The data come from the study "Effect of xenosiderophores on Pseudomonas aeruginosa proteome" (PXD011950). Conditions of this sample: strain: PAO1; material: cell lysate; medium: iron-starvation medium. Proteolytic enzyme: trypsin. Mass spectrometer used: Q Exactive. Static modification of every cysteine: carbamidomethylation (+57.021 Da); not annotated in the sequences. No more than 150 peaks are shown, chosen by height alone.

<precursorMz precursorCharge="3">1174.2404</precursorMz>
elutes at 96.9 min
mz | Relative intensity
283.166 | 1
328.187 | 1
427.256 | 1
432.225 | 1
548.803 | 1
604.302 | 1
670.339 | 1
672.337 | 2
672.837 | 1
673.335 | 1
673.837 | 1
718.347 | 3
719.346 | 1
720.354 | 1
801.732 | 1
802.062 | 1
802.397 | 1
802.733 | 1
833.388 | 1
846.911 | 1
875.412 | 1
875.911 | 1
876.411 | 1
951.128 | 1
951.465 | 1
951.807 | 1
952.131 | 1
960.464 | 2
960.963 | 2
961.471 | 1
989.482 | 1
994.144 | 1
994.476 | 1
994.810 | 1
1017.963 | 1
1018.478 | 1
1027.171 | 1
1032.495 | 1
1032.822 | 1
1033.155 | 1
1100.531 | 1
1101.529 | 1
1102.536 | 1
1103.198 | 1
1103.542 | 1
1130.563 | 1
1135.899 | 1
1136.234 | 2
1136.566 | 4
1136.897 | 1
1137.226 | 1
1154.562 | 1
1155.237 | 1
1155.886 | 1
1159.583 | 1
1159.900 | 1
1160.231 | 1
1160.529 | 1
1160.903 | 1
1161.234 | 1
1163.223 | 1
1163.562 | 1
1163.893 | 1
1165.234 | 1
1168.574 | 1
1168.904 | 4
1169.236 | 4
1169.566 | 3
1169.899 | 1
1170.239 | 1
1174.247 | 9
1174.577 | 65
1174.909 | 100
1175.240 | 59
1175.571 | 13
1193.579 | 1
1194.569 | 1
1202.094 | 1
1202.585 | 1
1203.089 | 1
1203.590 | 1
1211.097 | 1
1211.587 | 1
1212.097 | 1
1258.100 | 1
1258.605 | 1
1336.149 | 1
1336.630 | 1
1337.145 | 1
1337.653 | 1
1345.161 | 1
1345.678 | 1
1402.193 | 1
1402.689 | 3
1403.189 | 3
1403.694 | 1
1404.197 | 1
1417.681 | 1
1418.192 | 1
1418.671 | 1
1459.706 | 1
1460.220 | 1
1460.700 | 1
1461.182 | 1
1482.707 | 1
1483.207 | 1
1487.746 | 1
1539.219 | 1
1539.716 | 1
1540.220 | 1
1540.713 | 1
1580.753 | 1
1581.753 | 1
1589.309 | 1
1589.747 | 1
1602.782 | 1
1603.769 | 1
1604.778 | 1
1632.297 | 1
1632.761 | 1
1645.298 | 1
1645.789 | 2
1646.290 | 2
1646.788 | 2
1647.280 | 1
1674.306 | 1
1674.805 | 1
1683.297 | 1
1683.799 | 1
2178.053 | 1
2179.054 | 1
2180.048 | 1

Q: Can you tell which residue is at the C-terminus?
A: Arginine (R).

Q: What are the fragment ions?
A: 328.187: b3; 427.256: b4; 432.225: y4; 604.302: y6; 670.339: b6; 672.337: y13^2+; 672.837: y13^2+ isotope; 673.335: y13^2+ 2nd isotope; 673.837: y13^2+ 3rd isotope; 718.347: y7; 719.346: y7 isotope; 720.354: y7 2nd isotope; 846.911: y16^2+; 875.412: y17^2+; 875.911: y17^2+ isotope; 876.411: y17^2+ 2nd isotope; 951.465: y19-H2O^2+; 960.464: y19^2+; 960.963: y19^2+ isotope; 961.471: y19^2+ 2nd isotope; 989.482: b9; 1100.531: y11; 1101.529: y11 isotope; 1102.536: y11 2nd isotope; 1135.899: y33^3+; 1136.234: y33^3+ isotope; 1136.566: y33^3+ 2nd isotope; 1136.897: y33^3+ 3rd isotope; 1168.574: precursor-NH3^3+; 1168.904: precursor-NH3^3+ isotope; 1169.236: precursor-NH3^3+ 2nd isotope; 1169.566: precursor-NH3^3+ 3rd isotope; 1174.247: precursor^3+; 1193.579: y24-NH3^2+; 1202.094: y24^2+; 1202.585: b23-NH3^2+; 1203.089: b23-NH3^2+ isotope; 1203.590: b23-NH3^2+ 2nd isotope; 1211.097: b23^2+; 1258.100: y25-NH3^2+; 1258.605: y25-NH3^2+ isotope; 1336.149: b26-NH3^2+; 1402.193: b27^2+; 1402.689: b27^2+ isotope; 1403.189: b27^2+ 2nd isotope; 1403.694: b27^2+ 3rd isotope; 1417.681: y28-NH3^2+; 1487.746: b14; 1539.219: y30-NH3^2+; 1539.716: y30-NH3^2+ isotope; 1540.220: y30-NH3^2+ 2nd isotope; 1540.713: y30-NH3^2+ 3rd isotope; 1580.753: b31^2+; 1645.298: b32^2+; 1645.789: b32^2+ isotope; 1646.290: b32^2+ 2nd isotope; 1646.788: b32^2+ 3rd isotope; 2178.053: b21; 2179.054: b21 isotope; 2180.048: b21 2nd isotope

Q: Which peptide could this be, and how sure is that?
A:
- DVLVNEYGVEGGRVNAVGYGESRPVADNATAEGR (99%)